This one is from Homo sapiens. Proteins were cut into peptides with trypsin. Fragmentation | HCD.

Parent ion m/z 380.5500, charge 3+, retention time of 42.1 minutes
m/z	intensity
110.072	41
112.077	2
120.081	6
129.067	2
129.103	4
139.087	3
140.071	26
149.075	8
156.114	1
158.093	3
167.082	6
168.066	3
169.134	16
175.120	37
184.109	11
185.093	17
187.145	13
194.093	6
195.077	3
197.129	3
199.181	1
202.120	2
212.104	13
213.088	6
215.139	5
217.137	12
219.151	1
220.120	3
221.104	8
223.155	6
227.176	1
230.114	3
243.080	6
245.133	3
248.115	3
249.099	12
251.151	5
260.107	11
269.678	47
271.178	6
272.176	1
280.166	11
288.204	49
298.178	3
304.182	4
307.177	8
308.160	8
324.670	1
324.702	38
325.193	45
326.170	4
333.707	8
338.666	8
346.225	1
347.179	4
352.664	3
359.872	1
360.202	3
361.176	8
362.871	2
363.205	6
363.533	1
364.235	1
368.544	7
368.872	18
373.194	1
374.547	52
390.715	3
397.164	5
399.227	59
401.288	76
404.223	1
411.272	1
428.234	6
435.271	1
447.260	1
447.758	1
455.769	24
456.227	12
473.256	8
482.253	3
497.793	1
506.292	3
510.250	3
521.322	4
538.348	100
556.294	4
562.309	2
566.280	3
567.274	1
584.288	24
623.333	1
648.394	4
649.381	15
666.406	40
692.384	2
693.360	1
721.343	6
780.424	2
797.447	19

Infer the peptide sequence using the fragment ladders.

Precursor at m/z 380.5500 and 3+, hence neutral mass 1138.628 Da.

y ions: C-terminus first, starting mass water plus a proton (19.018):
y1 175.120: +156.102 = R
y2 288.204: +113.084 = L/I
y3 401.288: +113.084 = L/I
y4 538.348: +137.060 = H
y5 666.406: +128.058 = Q
y6 797.447: +131.041 = M
Intact peptide (MH+) less the final y ion: 342.19 = a gap that may be R + W (this step gives no order)

These singly charged ions give only part of the sequence: [gap 342.19]MQHLLR. L stands for leucine or isoleucine, which have the same mass.

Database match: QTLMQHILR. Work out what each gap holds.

Gap 342.19 -> QTL (342.190)
The whole peptide comes to 1138.628 Da, against 1138.628 measured.

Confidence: near certain
Interpreted peaks: y1 +R (175.12); y2 +L (288.20); y3 +I (401.29); y4 +H (538.35); y4²⁺ (269.68); y5 +Q (666.41); y5²⁺ (333.71); y6 +M (797.45); y6²⁺ (399.23); y7²⁺ +L (455.77); y7³⁺ (304.18); y8²⁺ +T (506.29); b2 +QT (230.11); y1-NH3 (158.09); y2-NH3 (271.18); y4-NH3 (521.32); y5-NH3 (649.38); y6-NH3 (780.42); y6-NH3²⁺ (390.72); y7-NH3²⁺ (447.26); b2-H2O (212.10); b2-NH3 (213.09); b3-NH3 (326.17); b4-H2O (456.23); b5-H2O (584.29); b6-H2O (721.34); b6-H2O²⁺ (361.18); a2 (202.12); p-H2O³⁺ (374.55); internal TL-CO (187.15); internal TL-H2O (197.13); internal IL-CO (199.18); internal TL (215.14); internal LM-CO (217.14); internal HI-CO (223.16); internal IL (227.18); internal LM (245.13); internal HI (251.15); internal MQ (260.11); internal HIL (364.24); internal LMQ (373.19); internal MQH (397.16); internal LMQH (510.25); imm. H (110.07)